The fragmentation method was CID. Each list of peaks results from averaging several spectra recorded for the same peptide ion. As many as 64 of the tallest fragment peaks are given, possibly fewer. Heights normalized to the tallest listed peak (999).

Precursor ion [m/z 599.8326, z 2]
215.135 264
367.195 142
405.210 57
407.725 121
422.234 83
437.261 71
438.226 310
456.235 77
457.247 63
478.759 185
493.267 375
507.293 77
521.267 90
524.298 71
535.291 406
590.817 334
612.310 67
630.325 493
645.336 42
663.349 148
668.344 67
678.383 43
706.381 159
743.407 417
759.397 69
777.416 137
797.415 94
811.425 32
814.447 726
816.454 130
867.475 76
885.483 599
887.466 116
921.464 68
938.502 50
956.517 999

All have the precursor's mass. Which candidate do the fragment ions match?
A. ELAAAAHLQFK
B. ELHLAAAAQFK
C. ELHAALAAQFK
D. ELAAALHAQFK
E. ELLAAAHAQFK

Pick D, ELAAALHAQFK.

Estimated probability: 0.99
Peak annotations:
  422.234 y3
  493.267 y4
  630.325 y5
  743.407 y6
  814.447 y7
  407.725 y7^2+
  885.483 y8
  956.517 y9
  478.759 y9^2+
  535.291 y10^2+
  456.235 b5
  706.381 b7
  777.416 b8
  405.210 y3-17
  797.415 y7-17
  367.195 b4-18
  438.226 b5-18
  759.397 b8-18
  887.466 b9-18
  215.135 a2
  678.383 a7
  590.817 precursor-18^2+